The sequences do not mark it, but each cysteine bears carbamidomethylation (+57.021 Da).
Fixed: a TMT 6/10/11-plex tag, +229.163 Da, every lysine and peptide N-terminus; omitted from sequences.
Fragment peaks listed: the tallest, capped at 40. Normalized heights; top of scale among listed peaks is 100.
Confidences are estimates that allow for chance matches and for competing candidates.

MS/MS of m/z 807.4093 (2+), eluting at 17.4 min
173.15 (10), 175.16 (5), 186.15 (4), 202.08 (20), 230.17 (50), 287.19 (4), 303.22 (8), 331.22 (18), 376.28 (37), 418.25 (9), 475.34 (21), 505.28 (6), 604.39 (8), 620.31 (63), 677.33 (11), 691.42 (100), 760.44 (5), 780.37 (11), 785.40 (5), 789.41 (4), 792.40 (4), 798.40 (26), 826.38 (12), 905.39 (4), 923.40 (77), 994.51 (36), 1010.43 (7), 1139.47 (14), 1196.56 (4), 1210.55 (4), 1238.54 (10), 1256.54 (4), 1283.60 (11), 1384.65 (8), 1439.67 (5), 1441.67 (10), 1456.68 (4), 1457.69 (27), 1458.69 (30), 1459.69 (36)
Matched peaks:
| m/z | ion |
|---|---|
| 230.17 | tag ion |
| 303.22 | a1 |
| 331.22 | b1 |
| 376.28 | y1 |
| 418.25 | b2 |
| 475.34 | y2 |
| 505.28 | b3 |
| 604.39 | y3 |
| 620.31 | b4 |
| 677.33 | b5 |
| 691.42 | y4 |
| 789.41 | y5-NH3 |
| 798.40 | parent-H2O++ |
| 905.39 | b7-H2O |
| 923.40 | b7 |
| 994.51 | y7 |
| 1010.43 | b8 |
| 1139.47 | b9 |
| 1196.56 | y9 |
| 1210.55 | a10 |
| 1238.54 | b10 |
| 1283.60 | y10 |
Leading candidate: TSSDGMN[+0.9840]SEVK (99%)
Modified residues: deamidation on N7 | Formula: C60[13C]8H114N14[15N]2O26S | Calculated monoisotopic mass: 1612.8020 Da | Mass error: +1.3 ppm | Backbone bonds with an ion: 9 of 10 | Neutral mass: 1612.804 Da | Residues whose order the peaks leave open: M6-N7

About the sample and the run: The sample comes from Chryseobacterium sp. P567. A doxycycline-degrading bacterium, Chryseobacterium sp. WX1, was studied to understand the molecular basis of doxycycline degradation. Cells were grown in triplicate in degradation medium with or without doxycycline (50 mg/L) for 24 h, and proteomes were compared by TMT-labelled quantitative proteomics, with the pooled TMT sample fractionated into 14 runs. The sample: strain: WX1; material: cells; time: 24 h; medium: doxycycline degradation medium. The proteins were cleaved with trypsin. For these measurements the instrument was Orbitrap Exploris 480 and fragmentation was done by HCD.